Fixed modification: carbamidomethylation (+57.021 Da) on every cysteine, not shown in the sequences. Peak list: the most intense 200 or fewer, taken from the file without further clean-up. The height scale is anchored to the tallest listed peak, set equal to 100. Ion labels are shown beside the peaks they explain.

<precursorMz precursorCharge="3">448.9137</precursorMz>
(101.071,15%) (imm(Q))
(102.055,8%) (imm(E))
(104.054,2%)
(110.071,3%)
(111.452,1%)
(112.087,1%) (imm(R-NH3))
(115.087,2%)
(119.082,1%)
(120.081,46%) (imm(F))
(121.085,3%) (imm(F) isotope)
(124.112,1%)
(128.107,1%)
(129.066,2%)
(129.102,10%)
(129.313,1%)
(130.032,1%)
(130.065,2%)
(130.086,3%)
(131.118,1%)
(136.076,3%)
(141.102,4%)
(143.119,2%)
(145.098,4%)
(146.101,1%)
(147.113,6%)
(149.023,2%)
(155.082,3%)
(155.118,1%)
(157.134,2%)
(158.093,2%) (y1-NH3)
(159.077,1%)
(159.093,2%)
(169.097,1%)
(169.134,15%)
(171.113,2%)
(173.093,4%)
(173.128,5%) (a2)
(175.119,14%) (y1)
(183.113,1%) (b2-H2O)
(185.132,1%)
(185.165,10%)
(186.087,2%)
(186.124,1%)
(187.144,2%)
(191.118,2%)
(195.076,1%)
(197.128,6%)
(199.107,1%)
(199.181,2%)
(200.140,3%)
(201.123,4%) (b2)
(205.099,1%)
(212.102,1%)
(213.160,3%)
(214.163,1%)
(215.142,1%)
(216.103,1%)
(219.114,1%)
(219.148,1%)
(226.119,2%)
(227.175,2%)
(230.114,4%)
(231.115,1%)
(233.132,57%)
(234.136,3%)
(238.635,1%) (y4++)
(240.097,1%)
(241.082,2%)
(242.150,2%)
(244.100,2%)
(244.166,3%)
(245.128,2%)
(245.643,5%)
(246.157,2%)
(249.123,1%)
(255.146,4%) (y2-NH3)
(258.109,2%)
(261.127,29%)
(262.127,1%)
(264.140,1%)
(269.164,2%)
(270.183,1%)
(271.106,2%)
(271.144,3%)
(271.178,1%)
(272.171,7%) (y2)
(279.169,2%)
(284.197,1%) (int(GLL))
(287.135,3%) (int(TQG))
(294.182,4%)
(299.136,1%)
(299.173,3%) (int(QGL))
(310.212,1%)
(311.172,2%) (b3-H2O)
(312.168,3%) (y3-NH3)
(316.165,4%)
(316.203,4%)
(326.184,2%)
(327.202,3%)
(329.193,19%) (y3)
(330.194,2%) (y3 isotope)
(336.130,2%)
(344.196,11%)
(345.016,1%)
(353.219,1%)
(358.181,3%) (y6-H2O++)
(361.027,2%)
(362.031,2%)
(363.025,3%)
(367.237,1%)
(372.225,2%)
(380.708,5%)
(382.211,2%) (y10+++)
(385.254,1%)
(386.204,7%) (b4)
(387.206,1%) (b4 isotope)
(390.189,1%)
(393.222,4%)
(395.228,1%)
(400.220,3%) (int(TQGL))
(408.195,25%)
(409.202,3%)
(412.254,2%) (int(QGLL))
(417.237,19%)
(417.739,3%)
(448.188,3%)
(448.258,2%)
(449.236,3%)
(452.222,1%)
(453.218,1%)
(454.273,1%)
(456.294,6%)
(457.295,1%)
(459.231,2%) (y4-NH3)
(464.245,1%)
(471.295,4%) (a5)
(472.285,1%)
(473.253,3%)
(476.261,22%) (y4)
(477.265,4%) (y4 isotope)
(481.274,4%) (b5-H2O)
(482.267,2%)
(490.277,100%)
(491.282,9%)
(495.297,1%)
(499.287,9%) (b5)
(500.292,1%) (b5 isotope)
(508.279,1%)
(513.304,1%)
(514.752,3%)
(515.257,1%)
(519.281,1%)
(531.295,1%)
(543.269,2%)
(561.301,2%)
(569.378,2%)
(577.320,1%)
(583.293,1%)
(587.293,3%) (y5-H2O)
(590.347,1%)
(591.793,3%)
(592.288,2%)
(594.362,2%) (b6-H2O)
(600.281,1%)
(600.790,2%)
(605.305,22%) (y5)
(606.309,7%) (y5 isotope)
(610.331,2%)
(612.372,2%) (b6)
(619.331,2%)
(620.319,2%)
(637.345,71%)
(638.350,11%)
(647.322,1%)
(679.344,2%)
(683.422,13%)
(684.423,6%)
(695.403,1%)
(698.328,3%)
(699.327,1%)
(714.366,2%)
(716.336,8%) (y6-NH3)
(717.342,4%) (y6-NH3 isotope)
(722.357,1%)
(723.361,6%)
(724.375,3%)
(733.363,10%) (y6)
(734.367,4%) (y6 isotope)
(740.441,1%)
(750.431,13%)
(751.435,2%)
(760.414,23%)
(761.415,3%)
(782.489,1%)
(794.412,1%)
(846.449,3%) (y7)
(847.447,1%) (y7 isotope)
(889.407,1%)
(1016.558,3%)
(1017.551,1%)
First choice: VTQGLLQEFGPR (99%)
Theoretical neutral mass: 1343.7197 Da
Matched intensity: 28%
Cleavages seen: 9 of 11
Further peaks fit a co-eluting peptide: M(ox)LFPFAR (2+), giving y2 246.157, b2 261.127, y3 393.222, b3 408.195, y4 490.277, y5 637.345, y6 750.431

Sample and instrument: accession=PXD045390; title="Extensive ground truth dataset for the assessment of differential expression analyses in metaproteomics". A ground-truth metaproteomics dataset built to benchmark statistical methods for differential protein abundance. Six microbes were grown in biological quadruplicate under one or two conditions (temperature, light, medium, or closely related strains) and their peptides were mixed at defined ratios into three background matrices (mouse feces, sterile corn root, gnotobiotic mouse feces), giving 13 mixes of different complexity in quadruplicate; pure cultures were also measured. The sample was digested using trypsin. Mass spectrometer: Orbitrap Exploris 480. Fragmentation method: HCD.